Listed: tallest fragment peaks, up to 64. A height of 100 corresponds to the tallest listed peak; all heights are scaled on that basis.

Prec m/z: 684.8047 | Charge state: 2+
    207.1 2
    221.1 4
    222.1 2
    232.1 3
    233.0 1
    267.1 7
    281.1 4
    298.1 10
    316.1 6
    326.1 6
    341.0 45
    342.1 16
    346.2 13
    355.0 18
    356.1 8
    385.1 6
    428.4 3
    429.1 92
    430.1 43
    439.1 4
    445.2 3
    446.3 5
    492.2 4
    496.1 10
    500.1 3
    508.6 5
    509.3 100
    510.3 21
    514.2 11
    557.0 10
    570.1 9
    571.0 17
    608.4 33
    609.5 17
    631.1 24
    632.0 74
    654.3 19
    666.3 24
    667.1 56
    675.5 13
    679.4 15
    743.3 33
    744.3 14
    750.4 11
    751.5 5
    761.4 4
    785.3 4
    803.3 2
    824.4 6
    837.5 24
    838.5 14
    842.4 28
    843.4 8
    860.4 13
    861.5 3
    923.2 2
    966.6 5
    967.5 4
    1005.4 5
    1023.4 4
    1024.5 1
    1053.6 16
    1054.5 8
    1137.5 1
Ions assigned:
232.1 → y2
346.2 → y3
509.3 → y4
608.4 → y5
679.4 → y6
750.4 → y7
837.5 → y8
966.6 → y9
1053.6 → y10
316.1 → b2
761.4 → b7
860.4 → b8
1023.4 → b9
1137.5 → b10
492.2 → y4-NH3
298.1 → b2-H2O
385.1 → b3-H2O
514.2 → b4-H2O
743.3 → b7-H2O
842.4 → b8-H2O
1005.4 → b9-H2O
510.3 → y4 M+1
609.5 → y5 M+1
744.3 → b7-H2O M+1
751.5 → y7 M+1
838.5 → y8 M+1
843.4 → b8-H2O M+1
861.5 → b8 M+1
967.5 → y9 M+1
1024.5 → b9 M+1
1054.5 → y10 M+1
Call: EE[+57.0215]SESAAVYNGR
How sure: 35%
Next best: E[+57.0215]ESESAAVYNGR (35%); something else (30%)

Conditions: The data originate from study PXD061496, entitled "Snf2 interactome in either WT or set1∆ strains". Sample source (organism): Saccharomyces cerevisiae. The sample: material: Snf2-GFP affinity purification; extract: GFP nanobody pull-down, in-gel trypsin digest. For digestion, trypsin was used. Note that the instrument was Orbitrap Fusion. The fragment scans are low resolution (about ±0.5 m/z).